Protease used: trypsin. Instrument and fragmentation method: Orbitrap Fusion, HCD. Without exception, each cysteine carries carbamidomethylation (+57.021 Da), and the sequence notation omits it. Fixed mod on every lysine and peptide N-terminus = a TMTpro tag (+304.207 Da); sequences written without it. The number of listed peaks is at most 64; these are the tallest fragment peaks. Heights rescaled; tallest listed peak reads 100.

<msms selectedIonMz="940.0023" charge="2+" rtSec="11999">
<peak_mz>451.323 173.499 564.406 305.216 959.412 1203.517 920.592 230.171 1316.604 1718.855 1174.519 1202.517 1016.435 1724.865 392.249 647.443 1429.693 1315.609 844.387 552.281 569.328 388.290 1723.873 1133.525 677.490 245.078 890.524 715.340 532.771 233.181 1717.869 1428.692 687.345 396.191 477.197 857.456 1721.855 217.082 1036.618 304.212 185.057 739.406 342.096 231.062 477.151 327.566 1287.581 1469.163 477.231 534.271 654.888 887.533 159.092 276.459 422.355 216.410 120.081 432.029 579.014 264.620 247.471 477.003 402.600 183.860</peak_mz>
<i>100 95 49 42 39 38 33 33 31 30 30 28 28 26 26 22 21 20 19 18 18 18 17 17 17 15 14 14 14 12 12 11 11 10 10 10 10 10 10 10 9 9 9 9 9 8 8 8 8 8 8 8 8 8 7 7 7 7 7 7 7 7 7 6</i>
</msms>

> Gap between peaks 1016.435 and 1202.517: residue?
The step is 186.082; tryptophan (W) has residue mass 186.079 and matches it.

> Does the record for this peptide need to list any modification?
No, none to report.

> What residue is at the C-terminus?
Residue: lysine (K).

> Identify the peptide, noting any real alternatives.
- SCYEDGWLIK (prob. 99%)

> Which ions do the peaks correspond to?
451.32 y1, 564.41 y2, 305.22 cleaved tag, 959.41 b5, 1203.52 b7 iso1, 920.59 y5, 1316.60 b8 iso1, 1174.52 a7, 1202.52 b7, 1016.44 b6, 392.25 b1, 1315.61 b8, 844.39 b4, 552.28 b2, 677.49 y3, 715.34 b3, 1428.69 b9, 687.35 a3, 534.27 b2-H2O, 159.09 imm. W

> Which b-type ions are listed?
b1, b2, b3, b4, b5, b6, b7, b8 and b9.